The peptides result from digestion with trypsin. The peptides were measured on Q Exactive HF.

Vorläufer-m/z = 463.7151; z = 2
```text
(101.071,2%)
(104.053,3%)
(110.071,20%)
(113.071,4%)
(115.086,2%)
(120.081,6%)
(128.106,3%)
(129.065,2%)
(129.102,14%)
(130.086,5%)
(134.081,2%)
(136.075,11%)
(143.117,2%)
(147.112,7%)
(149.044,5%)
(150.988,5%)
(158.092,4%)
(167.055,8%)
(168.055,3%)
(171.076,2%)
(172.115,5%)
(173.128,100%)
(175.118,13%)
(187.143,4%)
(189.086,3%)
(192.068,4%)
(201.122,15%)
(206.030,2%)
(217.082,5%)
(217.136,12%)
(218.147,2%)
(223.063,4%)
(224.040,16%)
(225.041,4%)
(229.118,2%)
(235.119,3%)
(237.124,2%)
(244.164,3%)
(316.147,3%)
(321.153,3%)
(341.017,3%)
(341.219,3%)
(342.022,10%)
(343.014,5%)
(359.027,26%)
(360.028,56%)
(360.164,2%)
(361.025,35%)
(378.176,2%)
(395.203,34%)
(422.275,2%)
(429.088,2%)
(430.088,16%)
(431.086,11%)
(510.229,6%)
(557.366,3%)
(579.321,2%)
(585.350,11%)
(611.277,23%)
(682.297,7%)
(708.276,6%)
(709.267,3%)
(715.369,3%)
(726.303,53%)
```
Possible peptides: {"SLDTDGYR": "secure, 99%"}
Chemical formula: C38H59N11O16
Theoretical neutral mass: 925.4141 Da
Mass error: +1.6 ppm
Bonds covered: 5 of 7
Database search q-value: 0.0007
Explained peaks: a2 (173.128) | y6 (726.303) | y3 (395.203) | y5 (611.277) | b2 (201.122) | y1 (175.118) | Y immonium (136.075) | y4 (510.229) | int DT (217.082) | y1-NH3 (158.092) | int DT-CO (189.086) | y2-NH3 (321.153) | b3 (316.147) | y3-NH3 (378.176) | int LD (229.118)